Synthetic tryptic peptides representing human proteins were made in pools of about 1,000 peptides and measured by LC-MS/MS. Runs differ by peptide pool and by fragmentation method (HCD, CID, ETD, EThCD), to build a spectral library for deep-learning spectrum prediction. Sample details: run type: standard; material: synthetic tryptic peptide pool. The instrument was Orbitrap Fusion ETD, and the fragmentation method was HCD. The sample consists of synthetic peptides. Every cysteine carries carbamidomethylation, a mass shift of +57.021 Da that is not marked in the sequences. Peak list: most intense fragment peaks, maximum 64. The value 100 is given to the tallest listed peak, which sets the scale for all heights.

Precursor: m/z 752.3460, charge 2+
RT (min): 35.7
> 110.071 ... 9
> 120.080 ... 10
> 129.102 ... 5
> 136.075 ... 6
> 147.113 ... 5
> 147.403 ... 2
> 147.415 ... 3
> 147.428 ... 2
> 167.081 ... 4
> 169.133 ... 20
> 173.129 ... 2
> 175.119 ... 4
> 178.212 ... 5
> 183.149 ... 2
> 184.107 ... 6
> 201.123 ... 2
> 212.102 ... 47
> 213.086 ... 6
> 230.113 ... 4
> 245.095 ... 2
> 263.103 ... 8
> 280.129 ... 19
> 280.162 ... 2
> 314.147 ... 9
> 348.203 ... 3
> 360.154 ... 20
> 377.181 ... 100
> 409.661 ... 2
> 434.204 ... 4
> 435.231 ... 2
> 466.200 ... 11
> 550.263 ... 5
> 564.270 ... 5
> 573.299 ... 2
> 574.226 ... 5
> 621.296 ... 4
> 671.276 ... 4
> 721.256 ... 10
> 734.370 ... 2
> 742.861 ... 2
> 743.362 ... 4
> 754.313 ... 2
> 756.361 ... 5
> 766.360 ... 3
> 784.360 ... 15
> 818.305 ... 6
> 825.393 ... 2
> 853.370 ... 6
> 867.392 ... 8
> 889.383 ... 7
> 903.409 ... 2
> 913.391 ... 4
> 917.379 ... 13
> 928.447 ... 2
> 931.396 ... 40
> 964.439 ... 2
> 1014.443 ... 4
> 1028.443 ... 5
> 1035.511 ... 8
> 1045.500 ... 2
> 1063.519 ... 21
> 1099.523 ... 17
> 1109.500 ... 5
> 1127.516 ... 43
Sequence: LPHSEGYM[Oxidation]PVPNF
Confidence in the match: 90%
Also possible: none
Precursor mass error: -6.0 ppm
Explained intensity: 73%
Bonds covered: 9 of 12
Measured neutral mass: 1502.677 Da
Peptide ends: one end was not made by the enzyme
Residues whose order the peaks leave open: L1-H3, N12-F13
Fragment assignments: 110.071 immonium H, 120.080 immonium F, 136.075 immonium Y, 183.149 a2, 184.107 internal-PN-CO, 212.102 internal-PN, 245.095 internal-M[Oxidation]P, 263.103 y2-NH3, 280.129 y2, 348.203 b3, 360.154 y3-NH3, 377.181 y3, 435.231 b4, 466.200 b8++, 564.270 b5, 573.299 y5, 621.296 b6, 671.276 internal-PHSEGY, 756.361 a7, 766.360 b7-H2O, 784.360 b7, 867.392 b8-CH4SO, 903.409 a8, 913.391 b8-H2O, 931.396 b8, 964.439 b9-CH4SO, 1028.443 b9, 1063.519 b10-CH4SO, 1099.523 a10, 1109.500 b10-H2O, 1127.516 b10